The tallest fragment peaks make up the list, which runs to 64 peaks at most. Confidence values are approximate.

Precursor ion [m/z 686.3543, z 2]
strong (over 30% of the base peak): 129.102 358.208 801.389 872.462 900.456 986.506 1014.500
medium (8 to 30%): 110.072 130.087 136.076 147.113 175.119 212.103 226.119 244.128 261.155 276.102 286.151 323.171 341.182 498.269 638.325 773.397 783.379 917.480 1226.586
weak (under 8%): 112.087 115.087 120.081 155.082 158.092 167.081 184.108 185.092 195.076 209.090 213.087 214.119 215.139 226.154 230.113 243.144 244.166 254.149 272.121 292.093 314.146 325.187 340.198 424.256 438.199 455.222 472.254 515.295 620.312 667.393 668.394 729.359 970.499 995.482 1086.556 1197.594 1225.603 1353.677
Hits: {"[+42.0106]-SRPGPTYVNPNK": "99%"}
Modifications: acetylation on the N-terminus; Chemical formula: C60H94N18O19; Explained intensity: 71%; Cleavages seen: 7 of 11; Neutral mass: 1370.694 Da
Labelled peaks: 1014.500 b9, 358.208 y3, 129.102 y1-H2O, 872.462 a8, 801.389 b7, 900.456 b8, 986.506 a9, 212.103 internal NP, 341.182 y3-NH3, 286.151 b2, 136.076 immonium Y, 147.113 y1, 261.155 y2, 130.087 y1-NH3, 773.397 a7, 638.325 b6, 244.128 y2-NH3, 783.379 b7-H2O, 472.254 y4, 155.082 internal PG, 340.198 y3-H2O, 620.312 b6-H2O, 184.108 internal NP-CO, 1225.603 b11, 112.087 immonium R-NH3, 1086.556 y10, 1197.594 a11, 455.222 y4-NH3, 243.144 y2-H2O, 214.119 internal VN

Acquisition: Organisms in this study: Spodoptera frugiperda and Trichoplusia ni. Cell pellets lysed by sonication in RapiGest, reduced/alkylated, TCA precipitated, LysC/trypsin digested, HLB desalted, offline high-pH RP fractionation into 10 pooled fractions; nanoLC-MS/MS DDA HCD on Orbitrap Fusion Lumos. Sample conditions: strain: Sf21; material: cells; extract: tryptic peptides, high pH reversed-phase prefractionated; method: MaxQuant Andromeda peak list, HCD FTMS. Proteins were proteolysed with trypsin. Processing: isotope clusters collapsed and converted to charge 1; other peaks left as measured.